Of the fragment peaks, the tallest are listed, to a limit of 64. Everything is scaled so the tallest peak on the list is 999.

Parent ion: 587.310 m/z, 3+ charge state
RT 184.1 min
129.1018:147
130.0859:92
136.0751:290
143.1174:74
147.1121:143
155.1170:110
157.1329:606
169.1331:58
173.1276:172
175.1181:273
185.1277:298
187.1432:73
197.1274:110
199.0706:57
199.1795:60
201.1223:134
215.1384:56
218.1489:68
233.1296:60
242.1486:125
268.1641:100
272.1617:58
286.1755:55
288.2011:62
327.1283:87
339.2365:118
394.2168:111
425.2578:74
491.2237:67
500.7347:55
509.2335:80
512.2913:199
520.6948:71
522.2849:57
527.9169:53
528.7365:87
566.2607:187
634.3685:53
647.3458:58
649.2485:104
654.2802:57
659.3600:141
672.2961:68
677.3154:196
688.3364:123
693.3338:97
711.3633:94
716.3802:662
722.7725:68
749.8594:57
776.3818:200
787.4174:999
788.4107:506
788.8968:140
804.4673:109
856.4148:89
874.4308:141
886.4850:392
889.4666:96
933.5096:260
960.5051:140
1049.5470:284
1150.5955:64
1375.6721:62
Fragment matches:
175.12: y1 +R
288.20: y2 +L
425.26: y3 +H
512.29: y4 +S
659.36: y5 +F
716.38: y6 +G
787.42: y7 +A
394.22: y7 2+
886.49: y8 +V
1049.55: y9 +Y
1150.60: y10 +T
1375.67: y13 +D[Dehydrated]AG
688.34: y13 2+
185.13: b2 +AL
272.16: b3 +S
711.36: b8
874.43: b9 +Y
856.41: b9-H2O
157.13: a2
173.13: int LS-CO
201.12: int LS
327.13: int D[Dehydrated]AGT
136.08: Imm-Y
Interpretation: ALSID[Dehydrated]AGTYVAGFSHLR (moderate); or ALSIDAGT[Dehydrated]YVAGFSHLR (very low)
The peaks do not settle the modification site.
Measured neutral mass: 1758.908 Da

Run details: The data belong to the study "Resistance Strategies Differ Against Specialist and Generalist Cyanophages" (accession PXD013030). The sample: organism: Synechococcus; treatment: cyanophage infection. Protein digestion was performed with trypsin. Instrument used: Q Exactive. Fragmentation used: HCD.